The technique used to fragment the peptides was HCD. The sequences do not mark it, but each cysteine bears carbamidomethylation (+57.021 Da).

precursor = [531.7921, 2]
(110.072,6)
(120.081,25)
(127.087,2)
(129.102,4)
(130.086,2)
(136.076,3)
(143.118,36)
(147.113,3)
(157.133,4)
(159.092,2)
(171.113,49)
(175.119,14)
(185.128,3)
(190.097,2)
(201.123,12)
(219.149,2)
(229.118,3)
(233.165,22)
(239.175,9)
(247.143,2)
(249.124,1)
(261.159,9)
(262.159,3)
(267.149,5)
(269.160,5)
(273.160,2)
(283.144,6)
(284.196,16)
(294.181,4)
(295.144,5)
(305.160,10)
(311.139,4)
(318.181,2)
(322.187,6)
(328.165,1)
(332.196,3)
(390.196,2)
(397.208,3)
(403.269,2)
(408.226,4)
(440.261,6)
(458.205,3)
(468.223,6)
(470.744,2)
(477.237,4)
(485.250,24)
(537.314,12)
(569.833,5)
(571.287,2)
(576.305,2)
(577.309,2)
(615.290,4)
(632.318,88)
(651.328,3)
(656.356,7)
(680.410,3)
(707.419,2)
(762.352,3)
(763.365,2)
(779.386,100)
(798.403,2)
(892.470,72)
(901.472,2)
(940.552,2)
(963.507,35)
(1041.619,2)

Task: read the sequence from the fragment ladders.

Charge 2+ and m/z 531.7921 put the neutral mass of the precursor at 1061.570 Da.

In the y series, reading runs from the C-terminus and begins at water plus a proton (19.018):
y1 175.119: +156.101 = R
y2 322.187: +147.068 = F
y3 485.250: +163.063 = Y
y4 632.318: +147.068 = F
y5 779.386: +147.068 = F
y6 892.470: +113.084 = L/I
y7 963.507: +71.037 = A
The whole peptide (MH+) lies 99.07 above the last y ion, matching V

The b series goes from the N-terminus, and its starting value is a proton (1.007):
b2 171.113: +170.106 = maybe A + V, or G + L/I; order not shown
b3 284.196: +113.083 = L/I

With a calculated mass of 1061.570 Da, VALFFYFR is the matched peptide. The mass differences alone cannot distinguish L from I.

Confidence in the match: 0.99
Marked peaks: 779.386 y5; 632.318 y4; 892.470 y6; 171.113 b2; 143.118 a2; 963.507 y7; 120.081 imm(F); 485.250 y3; 233.165 int. LF-CO; 284.196 b3; 175.119 y1; 305.160 y2-NH3; 261.159 int. LF; 322.187 y2; 283.144 int. FY-CO; 468.223 y3-NH3; 267.149 int. FF-CO; 295.144 int. FF; 157.133 int. AL-CO; 311.139 int. FY; 615.290 y4-NH3; 408.226 int. LFF; 136.076 imm(Y); 458.205 int. FFY; 185.128 int. AL; 332.196 int. ALF; 390.196 y5++; 571.287 int. LFFY